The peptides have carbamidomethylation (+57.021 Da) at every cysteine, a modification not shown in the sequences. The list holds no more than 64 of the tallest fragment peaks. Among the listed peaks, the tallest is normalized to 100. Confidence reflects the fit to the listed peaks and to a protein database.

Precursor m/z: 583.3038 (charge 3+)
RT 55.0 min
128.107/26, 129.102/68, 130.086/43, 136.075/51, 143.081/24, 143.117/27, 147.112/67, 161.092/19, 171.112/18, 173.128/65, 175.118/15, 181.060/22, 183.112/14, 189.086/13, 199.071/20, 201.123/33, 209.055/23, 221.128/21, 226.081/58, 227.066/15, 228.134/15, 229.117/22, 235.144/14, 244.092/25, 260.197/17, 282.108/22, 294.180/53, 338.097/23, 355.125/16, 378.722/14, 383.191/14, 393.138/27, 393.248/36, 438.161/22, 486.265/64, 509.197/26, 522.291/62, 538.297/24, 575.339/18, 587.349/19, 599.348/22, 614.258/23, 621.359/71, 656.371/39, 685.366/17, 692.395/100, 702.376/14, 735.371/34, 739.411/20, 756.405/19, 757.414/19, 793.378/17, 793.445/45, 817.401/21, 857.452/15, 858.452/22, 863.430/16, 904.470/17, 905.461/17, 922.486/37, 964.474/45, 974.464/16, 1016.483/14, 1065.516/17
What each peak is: {"129.10": "y1-H2O", "147.11": "y1", "486.27": "b4", "130.09": "y1-NH3", "656.37": "b6", "735.37": "y6", "599.35": "b5", "739.41": "b7-H2O", "757.41": "b7", "575.34": "y5", "260.20": "y2", "974.46": "y8-NH3", "863.43": "y7"}
Ranked matches: {"RSIELGTQQCDSILK": 0.99}
Formula: C72H126N22O26S
Calculated monoisotopic mass: 1746.8934 Da
Precursor mass error: -2.2 ppm
Bond coverage: 9 of 14
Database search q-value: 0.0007
From protein: UDP-glucuronosyltransferase (A0A8C4IFW2)
Protein's organism: Dicentrarchus labrax
Neutral mass: 1746.890 Da

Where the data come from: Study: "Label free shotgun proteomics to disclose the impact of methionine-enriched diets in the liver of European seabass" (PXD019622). This one is from Dicentrarchus labrax. Recorded for this sample: material: liver; time: 85 days of feeding. Digested with trypsin. The data come from Q Exactive.